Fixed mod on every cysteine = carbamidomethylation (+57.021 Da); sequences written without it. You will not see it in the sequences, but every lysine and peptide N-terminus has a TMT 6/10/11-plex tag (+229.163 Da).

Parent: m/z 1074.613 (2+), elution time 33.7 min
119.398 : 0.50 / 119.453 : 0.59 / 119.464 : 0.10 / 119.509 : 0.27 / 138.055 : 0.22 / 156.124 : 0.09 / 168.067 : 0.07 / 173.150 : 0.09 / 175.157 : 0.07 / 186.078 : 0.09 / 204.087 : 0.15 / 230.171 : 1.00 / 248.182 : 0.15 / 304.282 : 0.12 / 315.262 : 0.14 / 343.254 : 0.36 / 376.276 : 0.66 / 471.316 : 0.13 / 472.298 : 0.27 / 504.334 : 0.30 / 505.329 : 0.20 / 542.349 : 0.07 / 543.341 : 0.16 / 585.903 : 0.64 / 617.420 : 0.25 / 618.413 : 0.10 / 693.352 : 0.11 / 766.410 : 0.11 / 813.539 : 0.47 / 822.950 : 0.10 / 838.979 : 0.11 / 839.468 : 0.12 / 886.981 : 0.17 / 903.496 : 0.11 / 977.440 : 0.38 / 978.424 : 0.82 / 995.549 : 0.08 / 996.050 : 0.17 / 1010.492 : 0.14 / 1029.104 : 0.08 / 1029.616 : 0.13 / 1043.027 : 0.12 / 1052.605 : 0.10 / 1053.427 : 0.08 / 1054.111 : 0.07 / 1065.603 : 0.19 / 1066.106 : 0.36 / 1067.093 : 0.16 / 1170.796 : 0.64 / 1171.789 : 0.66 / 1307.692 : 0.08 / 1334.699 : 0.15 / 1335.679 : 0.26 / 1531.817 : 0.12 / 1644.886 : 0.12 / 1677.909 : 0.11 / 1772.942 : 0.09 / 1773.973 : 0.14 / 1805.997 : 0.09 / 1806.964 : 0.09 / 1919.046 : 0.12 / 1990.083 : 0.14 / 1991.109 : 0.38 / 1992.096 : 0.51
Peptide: LQ[Deamidated]ACCDKPVLQK (confidence 80%)
Observed mass: 2147.211 Da
Marked peaks: cleaved tag 230.171; b6+ 978.424; y1+ 376.276; y6+ 1170.796; y6++ 585.903; y5+ 813.539; b1+ 343.254; p-NH3++ 1066.106; y2+ 504.334; b2+ 472.298; b7+ 1335.679; y3+ 617.420; p-H2O++ 1065.603; b11++ 886.981; b3+ 543.341; a1+ 315.262; b10+ 1644.886; b9+ 1531.817; b9++ 766.410; y10++ 838.979; y11++ 903.496; b10++ 822.950; y11+ 1805.997; b11+ 1772.942; a7+ 1307.692

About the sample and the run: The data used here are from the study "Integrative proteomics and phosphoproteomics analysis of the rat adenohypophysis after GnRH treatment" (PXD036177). Source organism: Rattus norvegicus. Recorded for this sample: material: adenohypophysis; multiplexed conditions: negative control and GnRH (gonadorelin) treated. Proteins were cut into peptides with trypsin. Fragmentation was carried out by HCD, with Q Exactive HF as the instrument.